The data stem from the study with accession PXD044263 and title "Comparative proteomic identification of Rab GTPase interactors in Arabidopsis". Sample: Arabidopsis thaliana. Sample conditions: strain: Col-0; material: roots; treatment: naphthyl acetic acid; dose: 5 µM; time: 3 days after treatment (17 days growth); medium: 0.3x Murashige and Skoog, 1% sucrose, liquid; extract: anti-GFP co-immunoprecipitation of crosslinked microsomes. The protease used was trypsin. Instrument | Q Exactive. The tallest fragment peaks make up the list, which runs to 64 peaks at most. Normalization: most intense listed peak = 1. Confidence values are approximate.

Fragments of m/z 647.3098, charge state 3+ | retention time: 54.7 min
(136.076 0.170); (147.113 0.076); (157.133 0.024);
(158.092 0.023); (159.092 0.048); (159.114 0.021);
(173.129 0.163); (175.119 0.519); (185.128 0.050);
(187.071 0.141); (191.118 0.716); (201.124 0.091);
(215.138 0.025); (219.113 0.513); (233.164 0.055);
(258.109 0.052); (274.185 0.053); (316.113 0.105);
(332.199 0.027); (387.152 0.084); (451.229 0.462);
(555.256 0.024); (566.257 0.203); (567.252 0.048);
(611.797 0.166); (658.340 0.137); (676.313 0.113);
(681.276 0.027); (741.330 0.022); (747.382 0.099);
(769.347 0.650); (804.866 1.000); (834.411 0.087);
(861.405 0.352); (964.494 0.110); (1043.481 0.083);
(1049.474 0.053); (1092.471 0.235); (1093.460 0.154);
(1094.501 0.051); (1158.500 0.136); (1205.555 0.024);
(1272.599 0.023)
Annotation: 157.133 int(IA-CO), 158.092 y1-NH3, 173.129 int(IS-CO), 175.119 y1, 185.128 int(IA), 187.071 int(GE), 191.118 a2, 201.124 int(IS), 219.113 b2, 258.109 int(AGE), 316.113 int(GEE), 332.199 b3, 387.152 int(AGEE), 451.229 y3, 555.256 y9²⁺, 566.257 y4, 611.797 y10²⁺, 676.313 y11²⁺, 681.276 y5, 769.347 y13²⁺, 804.866 y14²⁺, 861.405 y15²⁺, 1092.471 y9-NH3, 1205.555 y10-NH3
Matches: {"AFIAGEEISANRDDFER": 0.99}
PTMs: none
Theoretical neutral mass: 1938.9072 Da
Bond coverage: 10 of 16
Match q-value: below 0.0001
Precursor neutral mass: 1938.908 Da